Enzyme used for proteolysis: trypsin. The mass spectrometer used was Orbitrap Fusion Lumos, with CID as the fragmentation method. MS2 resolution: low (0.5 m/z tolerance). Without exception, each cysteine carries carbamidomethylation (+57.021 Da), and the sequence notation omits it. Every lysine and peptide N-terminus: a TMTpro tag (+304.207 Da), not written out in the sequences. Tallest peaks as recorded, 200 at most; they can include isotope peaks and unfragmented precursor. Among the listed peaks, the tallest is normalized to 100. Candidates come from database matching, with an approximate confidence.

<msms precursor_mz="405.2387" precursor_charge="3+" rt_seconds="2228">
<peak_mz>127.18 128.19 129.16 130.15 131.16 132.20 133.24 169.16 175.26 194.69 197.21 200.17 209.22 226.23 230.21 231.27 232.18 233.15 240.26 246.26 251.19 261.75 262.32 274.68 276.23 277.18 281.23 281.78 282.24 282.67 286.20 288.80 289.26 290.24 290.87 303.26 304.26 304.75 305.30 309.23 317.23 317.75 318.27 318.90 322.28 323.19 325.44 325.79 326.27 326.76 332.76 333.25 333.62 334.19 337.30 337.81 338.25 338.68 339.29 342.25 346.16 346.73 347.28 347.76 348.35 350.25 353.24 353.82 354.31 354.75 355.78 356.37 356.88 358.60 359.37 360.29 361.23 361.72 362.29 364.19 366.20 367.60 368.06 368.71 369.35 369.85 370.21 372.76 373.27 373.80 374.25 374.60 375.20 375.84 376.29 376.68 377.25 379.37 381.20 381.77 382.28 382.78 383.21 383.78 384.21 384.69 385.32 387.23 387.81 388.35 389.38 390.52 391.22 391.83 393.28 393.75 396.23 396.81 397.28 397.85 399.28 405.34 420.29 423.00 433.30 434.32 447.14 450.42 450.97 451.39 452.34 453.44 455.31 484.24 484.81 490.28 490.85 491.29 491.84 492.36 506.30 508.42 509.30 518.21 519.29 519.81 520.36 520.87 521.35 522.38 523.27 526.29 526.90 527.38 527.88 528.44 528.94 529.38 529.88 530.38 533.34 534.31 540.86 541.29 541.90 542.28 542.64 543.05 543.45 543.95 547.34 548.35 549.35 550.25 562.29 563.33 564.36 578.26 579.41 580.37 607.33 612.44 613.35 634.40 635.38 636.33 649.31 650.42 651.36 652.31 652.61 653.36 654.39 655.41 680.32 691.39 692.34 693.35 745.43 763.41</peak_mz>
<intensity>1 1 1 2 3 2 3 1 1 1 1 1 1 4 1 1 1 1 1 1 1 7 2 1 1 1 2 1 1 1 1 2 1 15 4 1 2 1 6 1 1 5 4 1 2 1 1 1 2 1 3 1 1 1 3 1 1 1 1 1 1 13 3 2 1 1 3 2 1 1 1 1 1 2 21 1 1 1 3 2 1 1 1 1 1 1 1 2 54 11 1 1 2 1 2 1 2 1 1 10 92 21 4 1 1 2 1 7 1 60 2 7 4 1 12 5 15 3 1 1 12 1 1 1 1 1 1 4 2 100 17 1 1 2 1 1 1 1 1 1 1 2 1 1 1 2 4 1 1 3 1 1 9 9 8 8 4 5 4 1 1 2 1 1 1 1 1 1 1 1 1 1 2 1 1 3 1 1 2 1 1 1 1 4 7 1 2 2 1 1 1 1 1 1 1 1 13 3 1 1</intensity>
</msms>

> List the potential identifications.
AGSDGAK (good)

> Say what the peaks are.
y3++: 290.24
b5++: 346.73
b6-H2O++: 373.27
b6++: 382.28
y5++: 391.22
p-H2O+++: 399.28
y1: 451.39
y1 isotope: 452.34
b3: 520.36
y2: 522.38
y2 isotope: 523.27
b4: 635.38
b4 isotope: 636.33
b5: 692.34
b5 isotope: 693.35

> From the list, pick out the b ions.
b3, b4, b5 and b6.